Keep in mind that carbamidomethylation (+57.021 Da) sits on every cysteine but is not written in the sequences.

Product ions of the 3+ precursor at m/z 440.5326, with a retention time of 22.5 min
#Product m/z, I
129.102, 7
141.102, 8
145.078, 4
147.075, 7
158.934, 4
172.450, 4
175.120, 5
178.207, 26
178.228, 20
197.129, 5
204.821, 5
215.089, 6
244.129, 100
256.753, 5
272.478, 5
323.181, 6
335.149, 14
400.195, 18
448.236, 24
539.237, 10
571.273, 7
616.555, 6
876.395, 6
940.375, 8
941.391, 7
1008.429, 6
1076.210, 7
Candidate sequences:
1. K[GG]HSEEM[Oxidation]ICR (very high)
Mods: a diglycine remnant of ubiquitin on K1 and oxidation on M6
Molecular formula: C51H86N18O19S2
Theoretical neutral mass: 1318.5758 Da
Bonds covered: 5 of 8
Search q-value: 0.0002
Source protein: E3 ubiquitin-protein ligase RNF213 (RNF213, Q63HN8)
Residues: 2529-2537
Taxon: Homo sapiens
Neutral mass: 1318.576 Da
Fragment assignments:
mz,ion
175.120,y1
335.149,y2
448.236,y3
539.237,y8++
876.395,y7-CH4SO
940.375,y7

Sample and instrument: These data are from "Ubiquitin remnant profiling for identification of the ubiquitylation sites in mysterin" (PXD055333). Organism(s): Homo sapiens. The study maps ubiquitylation sites in the ubiquitin ligase mysterin by ubiquitin remnant (K-ε-GG) profiling. HEK293T cells transiently expressed FLAG-tagged wild-type mysterin or its RING finger, RZ finger, ATPase, or combined mutants, or an empty mock control, each in duplicate. Sample details: strain: HEK293T; material: cells; genotype: mysterin wild type overexpression; extract: K-ε-GG ubiquitin remnant peptide enrichment. Proteolysis: trypsin. The mass spectrometer used was Orbitrap Fusion Lumos, with HCD as the fragmentation method.